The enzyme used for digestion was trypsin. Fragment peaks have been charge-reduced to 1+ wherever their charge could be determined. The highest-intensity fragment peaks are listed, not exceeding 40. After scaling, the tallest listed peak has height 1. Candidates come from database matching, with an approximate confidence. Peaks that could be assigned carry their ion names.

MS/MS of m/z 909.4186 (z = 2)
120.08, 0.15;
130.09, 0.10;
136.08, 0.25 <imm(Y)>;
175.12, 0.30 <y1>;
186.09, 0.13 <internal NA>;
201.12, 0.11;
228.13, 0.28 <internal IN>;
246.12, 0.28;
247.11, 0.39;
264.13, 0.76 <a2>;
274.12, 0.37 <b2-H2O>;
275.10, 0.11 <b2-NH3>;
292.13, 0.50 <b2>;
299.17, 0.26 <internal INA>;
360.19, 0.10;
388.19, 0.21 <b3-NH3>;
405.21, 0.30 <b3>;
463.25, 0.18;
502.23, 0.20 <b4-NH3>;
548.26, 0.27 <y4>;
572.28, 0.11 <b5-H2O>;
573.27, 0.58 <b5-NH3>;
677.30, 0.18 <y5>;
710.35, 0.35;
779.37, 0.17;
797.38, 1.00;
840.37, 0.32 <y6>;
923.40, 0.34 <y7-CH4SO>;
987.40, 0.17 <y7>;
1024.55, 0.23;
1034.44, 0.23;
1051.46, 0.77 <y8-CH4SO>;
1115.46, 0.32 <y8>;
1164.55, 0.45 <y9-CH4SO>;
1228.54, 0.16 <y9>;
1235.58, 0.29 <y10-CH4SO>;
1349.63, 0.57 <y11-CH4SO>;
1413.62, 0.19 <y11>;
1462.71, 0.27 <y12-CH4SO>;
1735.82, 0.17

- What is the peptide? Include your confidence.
  QYINAIQM[Oxidation]YENC[Carbamidomethyl]VR (confidence 99%)

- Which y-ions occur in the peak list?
  y1, y4, y5, y6, y7, y8, y9 and y11.

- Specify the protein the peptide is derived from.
  RNA polymerase-associated protein CTR9 homolog (LOC118276253, A0A9R0DES7, Spodoptera frugiperda), residues 694 to 707; it is shared, with other genes numbering 2.

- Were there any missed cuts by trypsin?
  No site was missed.

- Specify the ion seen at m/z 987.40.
  The annotation at m/z 987.40 is y7, which stands for the last 7 residues (MYENCVR), charge 1+.